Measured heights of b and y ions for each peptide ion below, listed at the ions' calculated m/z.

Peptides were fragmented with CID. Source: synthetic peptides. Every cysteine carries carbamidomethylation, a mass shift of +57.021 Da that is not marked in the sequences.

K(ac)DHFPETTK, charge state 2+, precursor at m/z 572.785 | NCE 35
239.629 17 y4²⁺
248.160 15 y2
286.140 22 b2
349.208 43 y3
361.690 3 y6²⁺
398.685 3 b6²⁺
423.199 43 b3
430.219 100 y7²⁺
449.209 3 b7²⁺
478.251 13 y4
487.733 13 y8²⁺
499.733 16 b8²⁺
575.304 6 y5
667.320 3 b5
722.372 68 y6
796.362 55 b6
859.431 52 y7
897.410 23 b7
974.458 10 y8
998.458 37 b8

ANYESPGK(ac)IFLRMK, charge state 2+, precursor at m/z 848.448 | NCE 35
278.153 3 y2
349.151 8 b3
434.254 12 y3
445.206 5 b8²⁺
478.193 4 b4
489.302 3 y7²⁺
517.813 6 y8²⁺
547.338 24 y4
565.225 6 b5
566.339 19 y9²⁺
575.282 4 b10²⁺
609.855 47 y10²⁺
662.278 9 b6
674.376 9 y11²⁺
694.407 36 y5
709.875 12 b12²⁺
719.299 10 b7
755.908 37 y12²⁺
775.395 12 b13²⁺
807.491 35 y6
812.929 33 y13²⁺
889.405 7 b8
977.596 5 y7
1002.489 6 b9
1034.618 16 y8
1131.671 100 y9
1149.557 8 b10
1218.703 38 y10
1262.642 3 b11
1347.745 7 y11
1418.743 6 b12
1510.809 2 y12
1549.783 12 b13

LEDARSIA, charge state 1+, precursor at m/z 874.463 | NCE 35
429.198 2 b4
446.272 6 y4
517.309 100 y5
585.299 13 b5
632.336 22 y6
672.331 8 b6
785.415 14 b7

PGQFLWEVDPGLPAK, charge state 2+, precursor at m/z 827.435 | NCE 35
283.140 4 b3
315.203 18 y3
428.287 1 y4
430.208 4 b4
543.293 11 b5
582.361 100 y6
697.388 13 y7
729.372 11 b6
796.456 10 y8
858.414 7 b7
925.499 17 y9
957.483 12 b8
1072.510 84 b9
1111.578 34 y10
1224.662 9 y11
1226.584 2 b11
1339.668 24 b12
1371.731 4 y12
1507.758 1 b14

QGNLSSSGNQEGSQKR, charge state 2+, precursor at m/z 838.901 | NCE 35
300.130 1 b3
303.214 17 y2
413.214 9 b4
431.272 100 y3
500.246 3 b5
502.249 2 y9²⁺
518.305 1 y4
545.765 9 y10²⁺
575.326 13 y5
587.278 5 b6
589.281 1 y11²⁺
674.310 3 b7
689.339 1 y13²⁺
704.369 5 y6
731.332 3 b8
746.361 2 y14²⁺
751.845 3 b15²⁺
774.872 6 y15²⁺
845.375 2 b9
973.433 1 b10
1003.492 5 y9
1090.524 3 y10
1246.529 49 b13
1374.588 12 b14
1502.683 10 b15

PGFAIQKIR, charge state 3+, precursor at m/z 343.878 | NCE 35
155.081 3 b2
175.119 4 y1
208.653 2 y3²⁺
272.682 1 y4²⁺
288.203 16 y2
302.150 3 b3
329.224 5 y5²⁺
364.742 6 y6²⁺
373.187 18 b4
416.298 25 y3
438.277 16 y7²⁺
466.787 100 y8²⁺
486.271 11 b5
544.357 11 y4
614.330 2 b6
657.441 2 y5

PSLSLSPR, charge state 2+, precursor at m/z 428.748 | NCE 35
175.119 10 y1
185.092 35 b2
236.648 1 y4²⁺
272.172 10 y2
280.164 32 y5²⁺
298.176 12 b3
336.706 4 y6²⁺
359.204 31 y3
380.222 5 y7²⁺
385.208 24 b4
472.288 39 y4
498.292 12 b5
559.320 100 y5
585.324 12 b6
672.404 63 y6
682.377 7 b7
759.436 37 y7